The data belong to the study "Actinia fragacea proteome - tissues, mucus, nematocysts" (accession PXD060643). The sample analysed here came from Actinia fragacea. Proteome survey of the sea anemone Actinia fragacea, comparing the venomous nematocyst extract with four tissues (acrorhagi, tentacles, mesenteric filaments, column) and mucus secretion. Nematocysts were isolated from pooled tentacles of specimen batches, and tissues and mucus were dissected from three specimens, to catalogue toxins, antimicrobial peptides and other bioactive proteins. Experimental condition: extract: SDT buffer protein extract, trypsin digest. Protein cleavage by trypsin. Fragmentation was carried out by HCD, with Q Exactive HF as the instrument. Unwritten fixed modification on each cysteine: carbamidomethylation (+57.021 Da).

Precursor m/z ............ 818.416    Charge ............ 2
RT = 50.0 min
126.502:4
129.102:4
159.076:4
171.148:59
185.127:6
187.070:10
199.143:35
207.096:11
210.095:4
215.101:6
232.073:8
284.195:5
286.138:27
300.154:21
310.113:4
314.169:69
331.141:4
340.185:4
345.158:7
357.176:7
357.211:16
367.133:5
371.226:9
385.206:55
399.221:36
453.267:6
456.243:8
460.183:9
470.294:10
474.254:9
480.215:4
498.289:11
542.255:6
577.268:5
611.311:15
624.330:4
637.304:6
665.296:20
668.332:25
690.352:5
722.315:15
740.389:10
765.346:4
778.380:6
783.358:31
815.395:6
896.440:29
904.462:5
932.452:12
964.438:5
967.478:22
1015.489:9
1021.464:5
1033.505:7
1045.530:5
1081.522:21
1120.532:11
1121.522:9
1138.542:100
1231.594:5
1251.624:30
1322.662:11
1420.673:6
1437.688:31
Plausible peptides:
1. VVDALGNAIDGHGPITS - 99%
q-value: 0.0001
Protein match: ATP synthase subunit alpha (LOC116299282, A0A6P8ICY6)
Residues: 152-168
Observed mass: 1634.817 Da
Termini: one end was not made by the enzyme
Identified fragments: 159.076 internal DA-CO, 171.148 a2, 185.127 internal AL, 187.070 internal DA, 199.143 b2, 207.096 y2, 215.101 internal VD, 286.138 internal VDA, 300.154 internal DAL, 310.113 internal DGH, 314.169 b3, 357.176 internal DALG, 357.211 a4, 367.133 internal DGHG, 385.206 b4, 399.221 y4-H2O, 456.243 y5-H2O, 470.294 a5, 474.254 y5, 498.289 b5, 611.311 y6, 668.332 y7, 740.389 b8, 765.346 y8-H2O, 783.358 y8, 896.440 y9, 967.478 y10, 1081.522 y11, 1120.532 y12-H2O, 1121.522 y12-NH3, 1138.542 y12, 1251.624 y13, 1322.662 y14, 1420.673 y15-NH3, 1437.688 y15